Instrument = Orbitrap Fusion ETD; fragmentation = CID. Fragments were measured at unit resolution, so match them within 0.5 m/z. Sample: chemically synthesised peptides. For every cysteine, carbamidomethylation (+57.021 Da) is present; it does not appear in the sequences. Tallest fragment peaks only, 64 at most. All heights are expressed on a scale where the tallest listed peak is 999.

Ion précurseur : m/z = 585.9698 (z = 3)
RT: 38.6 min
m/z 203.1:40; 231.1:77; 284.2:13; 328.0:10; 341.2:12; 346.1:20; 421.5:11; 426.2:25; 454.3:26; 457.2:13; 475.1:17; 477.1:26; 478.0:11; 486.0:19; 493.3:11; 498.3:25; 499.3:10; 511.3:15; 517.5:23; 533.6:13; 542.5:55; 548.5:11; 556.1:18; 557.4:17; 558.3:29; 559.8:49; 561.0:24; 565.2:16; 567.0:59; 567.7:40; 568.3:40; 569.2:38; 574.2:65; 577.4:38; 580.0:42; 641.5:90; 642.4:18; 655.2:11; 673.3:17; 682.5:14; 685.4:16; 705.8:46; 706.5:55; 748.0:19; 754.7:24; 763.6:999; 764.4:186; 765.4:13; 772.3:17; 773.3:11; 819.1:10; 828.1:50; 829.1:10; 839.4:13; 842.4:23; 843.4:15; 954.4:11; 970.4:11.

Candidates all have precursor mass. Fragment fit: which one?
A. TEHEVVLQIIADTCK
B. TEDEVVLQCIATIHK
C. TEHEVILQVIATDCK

B, TEDEVVLQCIATIHK. Count of matched b and y ions: 4 for A, 18 for B and 3 for C.

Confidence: near certain, 99%
Peak labels: 203.1 -> a2; 231.1 -> b2; 498.3 -> y4; 499.3 -> y4 isotope; 542.5 -> y9^2+; 574.2 -> b5; 641.5 -> y11^2+; 705.8 -> y12^2+; 763.6 -> y13^2+; 828.1 -> y14^2+; 842.4 -> y7; 843.4 -> y7 isotope